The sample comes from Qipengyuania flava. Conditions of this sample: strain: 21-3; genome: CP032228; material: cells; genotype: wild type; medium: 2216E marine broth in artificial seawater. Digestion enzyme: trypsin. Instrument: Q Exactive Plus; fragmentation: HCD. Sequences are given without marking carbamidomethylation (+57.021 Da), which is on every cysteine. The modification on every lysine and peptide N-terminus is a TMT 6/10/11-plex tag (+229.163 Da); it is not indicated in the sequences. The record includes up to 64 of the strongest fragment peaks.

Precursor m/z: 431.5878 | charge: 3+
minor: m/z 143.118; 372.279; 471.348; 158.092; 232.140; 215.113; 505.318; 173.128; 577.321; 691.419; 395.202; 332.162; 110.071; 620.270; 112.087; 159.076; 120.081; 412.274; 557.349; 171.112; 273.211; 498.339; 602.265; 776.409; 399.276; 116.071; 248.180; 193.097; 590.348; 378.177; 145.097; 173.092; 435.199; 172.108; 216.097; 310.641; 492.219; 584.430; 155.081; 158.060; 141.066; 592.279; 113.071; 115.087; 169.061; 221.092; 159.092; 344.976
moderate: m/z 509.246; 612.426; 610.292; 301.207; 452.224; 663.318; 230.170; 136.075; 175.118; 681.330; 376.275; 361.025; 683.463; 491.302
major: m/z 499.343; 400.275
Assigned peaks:
mz,ion
175.118,y1 +R
232.140,y2 +G
395.202,y3 +Y
452.224,y4 +G
509.246,y5 +G
610.292,y6 +T
681.330,y7 +A
301.207,b1 +A
400.275,b2 +V
499.343,b3 +V
612.426,b4 +L
683.463,b5 +A
158.092,y1-NH3
215.113,y2-NH3
378.177,y3-NH3
435.199,y4-NH3
492.219,y5-NH3
592.279,y6-H2O
663.318,y7-H2O
332.162,y7-H2O(2+)
776.409,y8-H2O
273.211,a1
372.279,a2
471.348,a3
584.430,a4
141.066,internal TG-H2O
145.097,internal AT-CO
155.081,internal AT-H2O
159.076,internal TG
173.092,internal AT
193.097,internal GY-CO
216.097,internal TGG
221.092,internal GY
112.087,immonium R-NH3
136.075,immonium Y
230.170,tag ion
Call: AVVLATGGYGR
Estimated confidence: confident, 99%
Theoretical neutral mass: 1291.7451 Da; Share of listed intensity explained: 78%; Cleavages seen: 10 of 10; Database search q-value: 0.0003; Organism: Qipengyuania flava; Measured neutral mass: 1291.742 Da; Residues whose order the peaks leave open: none